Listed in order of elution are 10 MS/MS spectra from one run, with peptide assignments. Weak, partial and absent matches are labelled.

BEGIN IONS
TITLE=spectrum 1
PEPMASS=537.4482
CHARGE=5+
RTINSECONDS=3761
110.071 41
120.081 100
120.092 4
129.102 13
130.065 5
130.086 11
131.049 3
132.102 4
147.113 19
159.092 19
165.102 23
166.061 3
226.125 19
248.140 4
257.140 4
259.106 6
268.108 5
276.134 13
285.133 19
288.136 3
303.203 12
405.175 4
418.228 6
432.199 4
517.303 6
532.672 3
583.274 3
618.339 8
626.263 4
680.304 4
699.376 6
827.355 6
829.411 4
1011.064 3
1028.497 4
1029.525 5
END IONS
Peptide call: FQFHFHWGSTNEHGSEHTVDGVK (90%)
Modified residues: none; Molecular formula: C121H163N35O36; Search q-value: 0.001; Residues the ladder does not order: F1-Q2, F3-N11, G14-H17, G21-V22
Peak assignments: imm. H = 110.07 | imm. F = 120.08 | y1-H2O = 129.10 | y1-NH3 = 130.09 | y1 = 147.11 | imm. W = 159.09 | a2 = 248.14 | internal FH-CO = 257.14 | b2-NH3 = 259.11 | b2 = 276.13 | internal FH = 285.13 | y3 = 303.20 | y4 = 418.23 | y12^3+ = 432.20 | y5 = 517.30 | y11^2+ = 583.27 | y6 = 618.34 | b6-NH3 = 827.36 | y10 = 1028.50

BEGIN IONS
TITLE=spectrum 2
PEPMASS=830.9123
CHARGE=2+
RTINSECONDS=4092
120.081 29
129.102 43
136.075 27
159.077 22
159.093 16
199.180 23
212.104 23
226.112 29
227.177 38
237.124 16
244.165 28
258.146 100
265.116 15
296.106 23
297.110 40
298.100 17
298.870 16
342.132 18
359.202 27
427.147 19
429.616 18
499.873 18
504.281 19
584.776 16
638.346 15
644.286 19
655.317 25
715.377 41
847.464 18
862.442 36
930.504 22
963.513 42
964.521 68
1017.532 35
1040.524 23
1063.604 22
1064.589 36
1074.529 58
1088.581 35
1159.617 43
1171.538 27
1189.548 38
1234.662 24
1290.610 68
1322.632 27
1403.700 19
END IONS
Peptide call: TGVITS[+27.9949]PDFPNPYPK (90%)
Modified residues: formylation on S6; Molecular formula: C77H113N17O24; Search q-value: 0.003; Residues the ladder does not order: T1-G2, P7-D8, P10-N11, P12-Y13, P14-K15
Peak assignments: imm. F = 120.08 | y1-H2O = 129.10 | imm. Y = 136.08 | b2 = 159.08 | y2 = 244.17 | b3 = 258.15 | y4 = 504.28 | y6 = 715.38 | y7 = 862.44 | y9 = 1074.53 | y10-H2O = 1171.54 | y10 = 1189.55 | y11 = 1290.61 | y12 = 1403.70

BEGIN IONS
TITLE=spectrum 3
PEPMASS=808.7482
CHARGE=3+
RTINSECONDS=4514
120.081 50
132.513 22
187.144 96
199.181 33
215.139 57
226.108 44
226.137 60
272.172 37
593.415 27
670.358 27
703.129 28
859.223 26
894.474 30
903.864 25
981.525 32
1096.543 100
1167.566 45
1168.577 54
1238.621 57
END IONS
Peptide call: TLMTQIDGVNLAAN[+0.9840]SLVESGHPR (90%)
Modified residues: deamidation on N14; Molecular formula: C102H170N30O36S; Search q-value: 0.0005; Residues the ladder does not order: T1-L2, M3-L11, L16-H21, P22-R23
Peak assignments: a2 = 187.14 | b2 = 215.14 | y2 = 272.17 | b6-H2O = 670.36 | y8 = 894.47 | y9 = 981.53 | y10 = 1096.54 | y11 = 1167.57 | y11 isotope = 1168.58 | y12 = 1238.62

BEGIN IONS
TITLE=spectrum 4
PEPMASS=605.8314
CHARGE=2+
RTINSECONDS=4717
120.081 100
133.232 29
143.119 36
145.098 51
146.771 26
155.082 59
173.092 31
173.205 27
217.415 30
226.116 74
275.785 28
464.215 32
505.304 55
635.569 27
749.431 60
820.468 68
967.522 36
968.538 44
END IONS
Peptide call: ATAFAMLSLGTK (90%)
Modified residues: none; Molecular formula: C54H91N13O16S; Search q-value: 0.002; Residues the ladder does not order: A1-T2, A3-F4, M6-L7, S8-K12
Peak assignments: imm. F = 120.08 | a2 = 145.10 | b2-H2O = 155.08 | b2 = 173.09 | y5 = 505.30 | y7 = 749.43 | y8 = 820.47

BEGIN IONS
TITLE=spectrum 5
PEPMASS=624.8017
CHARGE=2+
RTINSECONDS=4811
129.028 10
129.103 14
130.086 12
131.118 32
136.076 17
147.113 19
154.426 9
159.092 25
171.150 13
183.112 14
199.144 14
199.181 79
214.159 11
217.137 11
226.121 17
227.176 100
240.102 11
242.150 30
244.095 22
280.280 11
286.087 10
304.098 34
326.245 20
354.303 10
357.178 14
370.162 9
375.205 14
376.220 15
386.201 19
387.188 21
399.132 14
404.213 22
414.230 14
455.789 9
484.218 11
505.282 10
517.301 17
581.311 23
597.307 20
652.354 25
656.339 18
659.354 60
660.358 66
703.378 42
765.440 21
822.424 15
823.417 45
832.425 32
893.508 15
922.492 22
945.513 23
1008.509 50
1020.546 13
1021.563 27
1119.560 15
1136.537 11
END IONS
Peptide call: GDMLEWIQEK (99%)
Modified residues: none; Molecular formula: C55H85N13O18S; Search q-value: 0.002; Residues the ladder does not order: G1-M3, Q8-E9
Peak assignments: y1-H2O = 129.10 | y1-NH3 = 130.09 | y1 = 147.11 | imm. W = 159.09 | b3-H2O = 286.09 | b3 = 304.10 | y3-H2O = 386.20 | y3-NH3 = 387.19 | y3 = 404.21 | y4 = 517.30 | y5 = 703.38 | y6 = 832.43 | y7 = 945.51

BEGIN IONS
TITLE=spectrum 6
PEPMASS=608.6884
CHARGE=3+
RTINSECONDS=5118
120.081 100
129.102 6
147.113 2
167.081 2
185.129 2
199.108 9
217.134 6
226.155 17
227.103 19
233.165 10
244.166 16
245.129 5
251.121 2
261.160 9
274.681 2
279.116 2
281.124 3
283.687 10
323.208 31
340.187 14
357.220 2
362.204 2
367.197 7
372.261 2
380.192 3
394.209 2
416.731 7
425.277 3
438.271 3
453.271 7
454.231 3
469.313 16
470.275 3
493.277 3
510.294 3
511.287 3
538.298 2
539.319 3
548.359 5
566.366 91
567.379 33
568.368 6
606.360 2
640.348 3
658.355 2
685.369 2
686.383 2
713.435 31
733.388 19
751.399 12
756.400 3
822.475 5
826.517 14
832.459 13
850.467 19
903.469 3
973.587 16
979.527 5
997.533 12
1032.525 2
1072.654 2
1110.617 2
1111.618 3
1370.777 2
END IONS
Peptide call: unknown

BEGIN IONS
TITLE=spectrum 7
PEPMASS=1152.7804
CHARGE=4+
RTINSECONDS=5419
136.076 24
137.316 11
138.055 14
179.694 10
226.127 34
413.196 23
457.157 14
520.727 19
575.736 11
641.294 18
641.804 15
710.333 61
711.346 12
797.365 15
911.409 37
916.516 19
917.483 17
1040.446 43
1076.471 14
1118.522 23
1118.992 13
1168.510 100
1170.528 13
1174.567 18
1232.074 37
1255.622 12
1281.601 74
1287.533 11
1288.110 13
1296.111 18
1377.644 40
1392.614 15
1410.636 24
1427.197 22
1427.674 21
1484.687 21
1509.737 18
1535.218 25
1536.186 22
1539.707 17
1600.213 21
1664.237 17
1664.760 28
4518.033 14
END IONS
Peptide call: C[+39.9949]IRPAESNEQIEETDVYQDLC[+57.0215]WEHLSDEYVC[+57.0215]SRPLVGK (40%)
Peak assignments: imm. Y = 136.08 | b3 = 413.20 | b9^2+ = 520.73 | b11^2+ = 641.29 | b6 = 710.33 | b7 = 797.37 | b8 = 911.41 | y8 = 916.52 | b9 = 1040.45 | b10 = 1168.51 | y19^2+ = 1174.57 | y20^2+ = 1232.07 | b11 = 1281.60 | y21^2+ = 1296.11 | y22^2+ = 1377.64 | b12-H2O = 1392.61 | b12 = 1410.64 | y23^2+ = 1427.20 | y24^2+ = 1484.69 | y13 = 1509.74 | y25^2+ = 1535.22 | y27^2+ = 1664.24

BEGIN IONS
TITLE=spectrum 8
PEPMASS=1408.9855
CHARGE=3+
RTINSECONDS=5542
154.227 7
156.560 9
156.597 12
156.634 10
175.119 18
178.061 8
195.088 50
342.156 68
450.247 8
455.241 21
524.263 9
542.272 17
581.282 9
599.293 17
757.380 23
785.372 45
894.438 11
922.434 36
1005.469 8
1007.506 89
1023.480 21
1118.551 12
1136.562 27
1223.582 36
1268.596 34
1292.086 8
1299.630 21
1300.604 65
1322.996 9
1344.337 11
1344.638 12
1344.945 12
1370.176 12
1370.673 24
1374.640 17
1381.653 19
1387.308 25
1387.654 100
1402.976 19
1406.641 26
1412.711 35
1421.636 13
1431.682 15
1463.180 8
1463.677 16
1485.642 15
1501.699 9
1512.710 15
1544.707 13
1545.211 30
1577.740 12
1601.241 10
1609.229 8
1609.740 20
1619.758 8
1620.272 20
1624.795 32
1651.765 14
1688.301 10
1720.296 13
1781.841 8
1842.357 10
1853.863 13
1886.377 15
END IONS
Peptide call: GHFLSGWHTIYLPDC[+57.0215]RPLTVLC[+57.0215]DM[+15.9949]DTDGGGWTVFQR picked at isotope +1 (90%)
Modified residues: carbamidomethylation on C15, carbamidomethylation on C22 and oxidation on M24; Molecular formula: C188H275N51O55S3; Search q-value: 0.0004; Residues the ladder does not order: G1-H2, P13-D14, C15-D23, M24-D25, T26-D27, G28-V33, F34-Q35
Peak assignments: y1 = 175.12 | b2 = 195.09 | b3 = 342.16 | y3 = 450.25 | b4 = 455.24 | b5-H2O = 524.26 | b5 = 542.27 | b6-H2O = 581.28 | b6 = 599.29 | a7 = 757.38 | b7 = 785.37 | a8 = 894.44 | b8 = 922.43 | b9-H2O = 1005.47 | y9 = 1007.51 | b9 = 1023.48 | b10-H2O = 1118.55 | b10 = 1136.56 | y11 = 1223.58 | y22-NH3^2+ = 1292.09 | b11 = 1299.63 | b23^2+ = 1370.18 | b23^2+ isotope = 1370.67 | precursor-NH3^3+ = 1402.98 | y24^2+ = 1406.64 | b12 = 1412.71 | y25^2+ = 1463.18 | y25^2+ isotope = 1463.68 | y13 = 1485.64 | y26-CH4SO^2+ = 1512.71 | y26^2+ = 1544.71 | y26^2+ isotope = 1545.21 | y27^2+ = 1601.24 | b27^2+ = 1609.23 | b27^2+ isotope = 1609.74 | b14 = 1624.80 | y28^2+ = 1651.77 | y29-CH4SO^2+ = 1688.30 | y29^2+ = 1720.30

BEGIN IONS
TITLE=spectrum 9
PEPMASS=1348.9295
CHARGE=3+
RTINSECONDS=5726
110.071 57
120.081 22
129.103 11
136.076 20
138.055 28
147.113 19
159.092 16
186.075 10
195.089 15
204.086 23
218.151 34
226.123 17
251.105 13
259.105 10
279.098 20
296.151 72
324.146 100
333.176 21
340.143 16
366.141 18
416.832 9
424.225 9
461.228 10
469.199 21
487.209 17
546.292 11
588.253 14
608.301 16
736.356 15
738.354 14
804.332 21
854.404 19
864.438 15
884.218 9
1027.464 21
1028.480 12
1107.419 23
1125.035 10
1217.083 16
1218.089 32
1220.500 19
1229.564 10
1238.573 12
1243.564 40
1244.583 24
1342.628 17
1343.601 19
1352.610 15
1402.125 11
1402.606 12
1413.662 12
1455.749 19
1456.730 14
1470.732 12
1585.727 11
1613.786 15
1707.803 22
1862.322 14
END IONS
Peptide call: HWYTSEGMDINEFGEAENNIHDLVSEYQQFQDAK (99%)
Modified residues: none; Molecular formula: C177H250N46O62S; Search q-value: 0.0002; Residues the ladder does not order: H1-W2, S5-E6, G7-D9, N11-E15, A16-I20, H21-L23, S25-Y27
Peak assignments: imm. H = 110.07 | imm. F = 120.08 | y1-H2O = 129.10 | imm. Y = 136.08 | y1 = 147.11 | imm. W = 159.09 | y2 = 218.15 | a2 = 296.15 | b2 = 324.15 | y3 = 333.18 | y4 = 461.23 | b3-H2O = 469.20 | b3 = 487.21 | b4 = 588.25 | y5 = 608.30 | y6 = 736.36 | b6 = 804.33 | y14^2+ = 854.40 | y7 = 864.44 | b9 = 1107.42 | y19^2+ = 1125.04 | b10 = 1220.50 | y10 = 1243.56 | y11 = 1342.63 | y14 = 1707.80

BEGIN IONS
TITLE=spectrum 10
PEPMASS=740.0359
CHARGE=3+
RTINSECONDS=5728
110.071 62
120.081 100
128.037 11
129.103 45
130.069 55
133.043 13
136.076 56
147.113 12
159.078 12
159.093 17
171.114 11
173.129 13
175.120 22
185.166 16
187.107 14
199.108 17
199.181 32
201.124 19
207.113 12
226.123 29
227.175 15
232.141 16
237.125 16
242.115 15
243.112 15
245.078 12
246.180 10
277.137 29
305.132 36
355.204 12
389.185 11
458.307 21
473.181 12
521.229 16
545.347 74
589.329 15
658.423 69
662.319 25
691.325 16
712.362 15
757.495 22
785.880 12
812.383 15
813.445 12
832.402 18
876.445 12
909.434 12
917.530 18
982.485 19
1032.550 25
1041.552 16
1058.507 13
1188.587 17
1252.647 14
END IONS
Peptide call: SLQNSLDAPMEDC[+57.0215]VISILGR (90%)
Modified residues: carbamidomethylation on C13; Molecular formula: C92H156N26O33S2; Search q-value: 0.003; Residues the ladder does not order: S1-L2, Q3-E11
Peak assignments: imm. C(cam) = 133.04 | a2 = 173.13 | y1 = 175.12 | b2 = 201.12 | y2 = 232.14 | y4 = 458.31 | y5 = 545.35 | y6 = 658.42 | y7 = 757.50 | b8-NH3 = 812.38 | b9-NH3 = 909.43 | y8 = 917.53 | y9 = 1032.55

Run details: The sample analysed here came from Homo sapiens. Dialyzers rinsed with saline, adsorbed proteins eluted with chaotropic buffer; SP3 digestion with trypsin/LysC, peptide desalting; nanoLC C18 reversed phase, label-free DDA on Orbitrap Fusion Lumos or Orbitrap Exploris 480 with FAIMS (-40/-60 V), technical duplicates. The sample: material: hemodialysis membrane eluate; clinical group: end stage renal disease; treatment: hemodialysis; extract: chaotropic buffer elution; time: day 5; method: Orbitrap Exploris 480 with FAIMS. Proteolytic enzyme: trypsin. Precursor fragmentation: HCD.